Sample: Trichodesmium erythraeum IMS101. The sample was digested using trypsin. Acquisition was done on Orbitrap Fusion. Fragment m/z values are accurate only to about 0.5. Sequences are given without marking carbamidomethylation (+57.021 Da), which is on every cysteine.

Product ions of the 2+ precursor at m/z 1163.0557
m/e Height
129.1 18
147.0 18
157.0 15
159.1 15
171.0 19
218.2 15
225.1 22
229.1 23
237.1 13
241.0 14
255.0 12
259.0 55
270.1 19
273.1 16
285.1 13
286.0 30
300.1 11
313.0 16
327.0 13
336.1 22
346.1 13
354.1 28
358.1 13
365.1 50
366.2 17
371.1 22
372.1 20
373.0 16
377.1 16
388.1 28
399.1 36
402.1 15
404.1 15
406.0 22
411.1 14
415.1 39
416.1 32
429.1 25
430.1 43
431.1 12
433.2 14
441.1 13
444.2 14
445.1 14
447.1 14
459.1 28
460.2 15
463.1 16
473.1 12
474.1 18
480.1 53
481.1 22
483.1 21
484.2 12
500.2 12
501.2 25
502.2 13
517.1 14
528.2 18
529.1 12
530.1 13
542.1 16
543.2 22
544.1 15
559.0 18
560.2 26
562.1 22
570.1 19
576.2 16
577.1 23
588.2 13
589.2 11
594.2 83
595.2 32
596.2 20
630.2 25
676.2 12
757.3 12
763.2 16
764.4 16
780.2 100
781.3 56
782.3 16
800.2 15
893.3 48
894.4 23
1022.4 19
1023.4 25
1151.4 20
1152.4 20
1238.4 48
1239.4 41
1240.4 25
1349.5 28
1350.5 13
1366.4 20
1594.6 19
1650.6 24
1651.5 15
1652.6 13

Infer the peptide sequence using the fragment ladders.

For precursor m/z 1163.0557 and charge 2+: neutral mass 2324.097 Da.

y ions, from the C-terminus, starting at water plus a proton (19.018):
y1 147.0: +128.0 = K/Q
y2 218.2: +71.2 = A
y3 365.1: +146.9 = F
y4 480.1: +115.0 = D
y5 594.2: +114.1 = N
y6 780.2: +186.0 = W
y7 893.3: +113.1 = L/I
y8 1022.4: +129.1 = E
y9 1151.4: +129.0 = E
y10 1238.4: +87.0 = S
y11 1366.4: +128.0 = K/Q
y? 1650.6: +284.2 = a gap that may be F + H, or H + M(+15.99), or K/Q + R (this step gives no order)
What remains between the final y ion and the whole peptide (MH+)? 674.5 = an unassigned stretch

In the b series, reading runs from the N-terminus and begins at a proton (1.007):
b2 171.0: +170.0 = a gap that may be A + V, or G + L/I (this step gives no order)
b3 270.1: +99.1 = V
b4 399.1: +129.0 = E
b5 528.2: +129.1 = E

Across the two ladders, b 528.2 to the complement of y 1650.6: 147.3 = F

So far the sequence reads {170.0}VEEF{284.2}(K/Q)SEELWNDFA(K/Q), with masses in place of the unread parts. Mass does not tell L from I, so L stands for either.

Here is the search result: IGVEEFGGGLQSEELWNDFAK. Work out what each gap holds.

170.0 Da is IG, whose residues add up to 170.106.
284.2 Da is GGGL, whose residues add up to 284.148.
Total: 2324.096 Da calculated, 2324.097 Da from the precursor.

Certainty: 99%
Matched peaks: 129.1 [y1-H2O], 147.0 [y1], 159.1 [imm W], 171.0 [b2], 218.2 [y2], 270.1 [b3], 365.1 [y3], 366.2 [y3 M+1], 371.1 [a4], 399.1 [b4], 463.1 [y4-NH3], 480.1 [y4], 481.1 [y4 M+1], 500.2 [a5], 528.2 [b5], 577.1 [y5-NH3], 594.2 [y5], 595.2 [y5 M+1], 763.2 [y6-NH3], 780.2 [y6], 781.3 [y6 M+1], 893.3 [y7], 894.4 [y7 M+1], 1022.4 [y8], 1151.4 [y9], 1238.4 [y10], 1239.4 [y10 M+1], 1349.5 [y11-NH3], 1350.5 [y11-NH3 M+1], 1366.4 [y11], 1650.6 [y15], 1651.5 [y15 M+1]